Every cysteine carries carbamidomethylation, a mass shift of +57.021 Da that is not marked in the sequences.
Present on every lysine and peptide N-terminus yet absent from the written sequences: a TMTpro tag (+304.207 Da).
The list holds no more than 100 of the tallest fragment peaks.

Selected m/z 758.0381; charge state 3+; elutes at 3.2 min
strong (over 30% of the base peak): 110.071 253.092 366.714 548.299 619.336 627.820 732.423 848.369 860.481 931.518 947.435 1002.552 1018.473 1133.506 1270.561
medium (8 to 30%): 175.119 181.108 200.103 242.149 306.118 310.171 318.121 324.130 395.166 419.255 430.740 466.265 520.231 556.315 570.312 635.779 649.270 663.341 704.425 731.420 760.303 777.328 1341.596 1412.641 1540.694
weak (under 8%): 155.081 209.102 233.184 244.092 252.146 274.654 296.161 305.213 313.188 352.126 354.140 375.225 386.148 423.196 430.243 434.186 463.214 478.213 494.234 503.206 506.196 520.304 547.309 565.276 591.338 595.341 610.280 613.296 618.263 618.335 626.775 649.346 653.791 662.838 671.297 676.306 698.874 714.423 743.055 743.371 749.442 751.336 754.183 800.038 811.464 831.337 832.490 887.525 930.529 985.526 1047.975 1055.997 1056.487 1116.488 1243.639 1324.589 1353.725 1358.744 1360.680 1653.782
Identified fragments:
175.12  y1 +R
463.21  y3 +QC
520.23  y4 +G
649.27  y5 +E
777.33  y6 +Q
848.37  y7 +A
947.44  y8 +V
1018.47  y9 +A
1133.51  y10 +D
1270.56  y11 +H
635.78  y11++
1341.60  y12 +A
671.30  y12++
1412.64  y13 +A
1540.69  y14 +Q
1653.78  y15 +I
419.26  b1 +N
548.30  b2 +E
619.34  b3 +A
732.42  b4 +I
860.48  b5 +Q
931.52  b6 +A
1002.55  b7 +A
570.31  b8++ +H
627.82  b9++ +D
663.34  b10++ +A
318.12  y2-NH3
503.21  y4-NH3
760.30  y6-NH3
831.34  y7-NH3
1116.49  y10-NH3
626.78  y11-H2O++
985.53  b7-NH3
520.30  a2
591.34  a3
704.43  a4
832.49  a5
181.11  AH-CO internal
200.10  QA internal
209.10  AH internal
242.15  IQ internal
253.09  HD internal
313.19  AIQ internal
324.13  AHD internal
395.17  AAHD internal
423.20  HDAV internal
110.07  immonium H
305.21  tag ion
Hits:
* NEAIQAAHDAVAQEGQCR - near certain, 99%
Mods: only the fixed ones | Error: -2.7 ppm | Bonds covered: 16 of 17 | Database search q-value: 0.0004 | Protein's organism: Homo sapiens | Measured neutral mass: 2271.092 Da | Residues the ladder does not order: Q16-C17

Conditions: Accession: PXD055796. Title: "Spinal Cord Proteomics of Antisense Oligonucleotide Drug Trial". Organism of origin: Homo sapiens. Recorded for this sample: run type: fraction series; material: spinal cord tissue; extract: high-pH reversed-phase peptide fraction; fraction: 56. Protease used: trypsin. Fragment spectra were generated by HCD and measured on Orbitrap Astral.